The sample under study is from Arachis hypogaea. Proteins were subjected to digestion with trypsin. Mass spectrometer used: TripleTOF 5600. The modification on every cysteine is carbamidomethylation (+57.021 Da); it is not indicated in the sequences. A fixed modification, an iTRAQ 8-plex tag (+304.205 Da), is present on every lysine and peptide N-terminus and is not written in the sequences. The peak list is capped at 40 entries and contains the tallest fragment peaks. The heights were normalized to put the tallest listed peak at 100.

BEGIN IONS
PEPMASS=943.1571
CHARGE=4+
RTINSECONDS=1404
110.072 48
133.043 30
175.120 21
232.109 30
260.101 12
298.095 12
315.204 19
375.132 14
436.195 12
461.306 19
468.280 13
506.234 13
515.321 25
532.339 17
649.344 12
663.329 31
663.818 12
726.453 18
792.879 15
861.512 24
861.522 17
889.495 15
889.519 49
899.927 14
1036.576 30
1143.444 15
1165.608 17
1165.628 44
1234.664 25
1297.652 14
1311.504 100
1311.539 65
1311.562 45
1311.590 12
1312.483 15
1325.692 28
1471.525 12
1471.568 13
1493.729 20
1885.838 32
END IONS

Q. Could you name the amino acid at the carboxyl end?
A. Arginine, R.

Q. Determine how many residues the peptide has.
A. Peptide length = 28 residues.

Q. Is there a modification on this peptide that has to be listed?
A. Nope.

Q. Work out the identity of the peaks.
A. 175.120 = y1 +R; 436.195 = y3 +CT; 1143.444 = y9; 1311.539 = y11 +PA; 1471.568 = y12 +C; 461.306 = b1 +R; 315.204 = b3++ +AP; 726.453 = b4 +P; 889.519 = b5 +Y; 1036.576 = b6 +F; 1165.628 = b7 +E; 663.329 = b8++ +C; 792.879 = b10++ +VC; 899.927 = b12++ +VD; 515.321 = b2-NH3; 861.522 = a5; 298.095 = int(HC); 375.132 = int(CVD); 110.072 = immonium H; 133.043 = immonium C(cam)

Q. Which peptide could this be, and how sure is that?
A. RAPPYFECVCVDTFDHCPASCNSCVCTR
Confidence in the match: 99%

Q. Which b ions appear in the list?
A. b1, b3, b4, b5, b6, b7, b8, b10 and b12.